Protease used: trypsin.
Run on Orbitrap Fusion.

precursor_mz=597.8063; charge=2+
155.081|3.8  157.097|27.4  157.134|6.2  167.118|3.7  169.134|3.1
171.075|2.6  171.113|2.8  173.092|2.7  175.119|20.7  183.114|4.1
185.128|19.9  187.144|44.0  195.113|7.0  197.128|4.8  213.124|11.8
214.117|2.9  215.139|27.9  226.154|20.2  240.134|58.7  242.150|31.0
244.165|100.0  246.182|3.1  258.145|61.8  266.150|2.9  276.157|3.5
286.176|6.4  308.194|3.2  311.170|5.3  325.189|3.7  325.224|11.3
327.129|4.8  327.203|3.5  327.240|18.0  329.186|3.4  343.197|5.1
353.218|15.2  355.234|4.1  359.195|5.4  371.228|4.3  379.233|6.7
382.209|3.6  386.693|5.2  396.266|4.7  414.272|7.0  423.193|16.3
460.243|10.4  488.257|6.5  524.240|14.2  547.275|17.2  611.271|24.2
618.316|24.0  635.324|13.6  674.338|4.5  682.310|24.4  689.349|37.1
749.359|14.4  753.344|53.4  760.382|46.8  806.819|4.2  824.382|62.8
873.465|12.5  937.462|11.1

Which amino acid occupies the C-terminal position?
K (lysine).

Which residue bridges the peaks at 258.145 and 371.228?
The observed gap, 113.083, agrees with the residue mass of leucine or isoleucine (L/I), 113.084.

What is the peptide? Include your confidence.
GVTLAAASTM(ox)EK (0.99)

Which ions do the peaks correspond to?
157.097 -> b2; 214.117 -> internal AAA; 240.134 -> b3-18; 258.145 -> b3; 276.157 -> y2; 286.176 -> internal TLA; 327.203 -> internal LAAA; 353.218 -> b4-18; 359.195 -> y3-64; 371.228 -> b4; 423.193 -> y3; 460.243 -> y4-64; 524.240 -> y4; 547.275 -> y5-64; 611.271 -> y5; 682.310 -> y6; 689.349 -> y7-64; 753.344 -> y7; 760.382 -> y8-64; 824.382 -> y8; 873.465 -> y9-64; 937.462 -> y9

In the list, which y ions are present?
y2, y3, y4, y5, y6, y7, y8 and y9.

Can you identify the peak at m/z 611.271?
The peak at m/z 611.271 is assigned to y5, which represents the last 5 residues (STMEK), charge 1+.